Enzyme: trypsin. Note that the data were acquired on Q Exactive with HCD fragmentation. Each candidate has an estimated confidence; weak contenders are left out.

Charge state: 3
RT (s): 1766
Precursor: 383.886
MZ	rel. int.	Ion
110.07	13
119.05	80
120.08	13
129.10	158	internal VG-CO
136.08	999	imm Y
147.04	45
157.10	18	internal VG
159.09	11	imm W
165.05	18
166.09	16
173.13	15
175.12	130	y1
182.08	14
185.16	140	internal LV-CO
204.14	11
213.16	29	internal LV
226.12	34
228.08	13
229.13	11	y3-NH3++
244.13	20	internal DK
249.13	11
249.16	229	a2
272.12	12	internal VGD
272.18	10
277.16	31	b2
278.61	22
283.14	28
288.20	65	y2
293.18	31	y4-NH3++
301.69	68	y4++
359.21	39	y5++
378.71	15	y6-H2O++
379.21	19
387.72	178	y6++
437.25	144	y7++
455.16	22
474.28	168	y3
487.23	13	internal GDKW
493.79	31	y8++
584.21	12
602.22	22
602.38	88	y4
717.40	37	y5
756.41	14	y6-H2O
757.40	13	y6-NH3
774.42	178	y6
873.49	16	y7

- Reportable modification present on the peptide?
  The answer is no.

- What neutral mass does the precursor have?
  Subtract 1.00728 from the m/z and multiply the result by 3: 1148.636 Da.

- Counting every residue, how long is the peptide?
  9 residues in total.

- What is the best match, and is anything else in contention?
  1. YLVGDKWIR, 99%

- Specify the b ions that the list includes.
  b2.

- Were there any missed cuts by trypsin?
  1, namely after K6.

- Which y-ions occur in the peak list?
  y1, y2, y3, y4, y5, y6, y7 and y8.

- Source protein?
  Fish-egg lectin (LOC106593762, A0A1S3QLI1), residues 68 to 76 (not unique: other genes encoding it, 7).